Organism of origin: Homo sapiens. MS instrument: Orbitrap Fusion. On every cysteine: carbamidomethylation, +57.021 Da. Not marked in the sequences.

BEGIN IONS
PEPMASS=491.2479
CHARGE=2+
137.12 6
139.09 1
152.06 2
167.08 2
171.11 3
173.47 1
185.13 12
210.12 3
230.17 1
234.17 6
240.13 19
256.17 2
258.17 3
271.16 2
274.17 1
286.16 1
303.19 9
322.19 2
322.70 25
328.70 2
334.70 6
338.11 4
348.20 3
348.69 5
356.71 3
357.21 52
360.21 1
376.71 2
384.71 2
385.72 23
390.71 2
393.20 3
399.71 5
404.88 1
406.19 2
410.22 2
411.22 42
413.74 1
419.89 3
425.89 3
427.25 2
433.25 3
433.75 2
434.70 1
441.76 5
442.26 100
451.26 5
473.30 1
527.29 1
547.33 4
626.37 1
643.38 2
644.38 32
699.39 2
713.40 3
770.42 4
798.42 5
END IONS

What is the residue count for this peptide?
8 residues in total.

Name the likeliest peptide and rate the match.
LGS[Phospho]PK[Label:13C(6)15N(2)]PER[Label:13C(6)15N(4)] [high]

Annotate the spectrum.
* 171.11 = b2
* 185.13 = y1
* 234.17 = internal PK[Label:13C(6)15N(2)]
* 240.13 = b3-H3PO4
* 274.17 = y4 2+
* 322.70 = y5 2+
* 338.11 = b3
* 357.21 = y6-H3PO4 2+
* 385.72 = y7-H3PO4 2+
* 406.19 = y6 2+
* 411.22 = y3
* 434.70 = y7 2+
* 442.26 = prec-H3PO4 2+
* 473.30 = b5-H3PO4
* 547.33 = y4
* 644.38 = y5
* 699.39 = b7-H3PO4
* 713.40 = y6-H3PO4
* 770.42 = y7-H3PO4

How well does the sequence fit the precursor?
Error +0.1 ppm vs. calculated m/z 491.2478.

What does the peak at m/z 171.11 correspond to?
The annotation at m/z 171.11 is b2, which stands for the first 2 residues (LG), charge 1+.

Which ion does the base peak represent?
At m/z 442.26 the ion is prec-H3PO4 2+, which denotes the whole peptide after loss of phosphoric acid.

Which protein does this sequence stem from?
Zinc finger CCCH domain-containing protein 18 (ZC3H18, Q86VM9), residues 866 to 873.